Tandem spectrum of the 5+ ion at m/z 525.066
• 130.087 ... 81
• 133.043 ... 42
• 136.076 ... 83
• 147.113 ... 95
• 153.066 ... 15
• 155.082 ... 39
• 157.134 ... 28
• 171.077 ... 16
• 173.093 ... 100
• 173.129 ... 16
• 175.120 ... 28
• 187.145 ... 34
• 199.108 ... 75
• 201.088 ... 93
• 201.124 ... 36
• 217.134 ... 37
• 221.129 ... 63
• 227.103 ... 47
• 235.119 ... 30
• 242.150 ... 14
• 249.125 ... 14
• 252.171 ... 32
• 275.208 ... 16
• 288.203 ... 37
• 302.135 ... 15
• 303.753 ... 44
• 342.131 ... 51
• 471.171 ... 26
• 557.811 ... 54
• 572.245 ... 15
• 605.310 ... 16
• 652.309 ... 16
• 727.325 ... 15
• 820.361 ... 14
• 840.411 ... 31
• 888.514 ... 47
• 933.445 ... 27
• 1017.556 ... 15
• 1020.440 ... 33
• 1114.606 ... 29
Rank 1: AETFTFHADIC(cam)TLPEDEKQIKK
Est. probability: 90%
PTMs: carbamidomethylation on C11 | Molecular formula: C116H181N29O38S | Share of listed intensity explained: 47% | Cleavages seen: 8 of 21 | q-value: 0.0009 | Taxon: Equus caballus | Measured neutral mass: 2620.294 Da
Peak labels: a2 173.093; y1 147.113; b2 201.088; y1-NH3 130.087; y9²⁺ 557.811; PED internal 342.131; y7 888.514; imm C(cam) 133.043; b9 1020.440; y9 1114.606; PEDE internal 471.171; y2 275.208; b3 302.135; PEDEKQ internal 727.325; y8 1017.556

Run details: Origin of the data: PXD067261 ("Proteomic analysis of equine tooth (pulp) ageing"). Origin (species): Equus caballus. The sample: material: dental pulp of cheek tooth; extract: guanidine hydrochloride extract. Enzyme: trypsin. The instrument used was Q Exactive HF.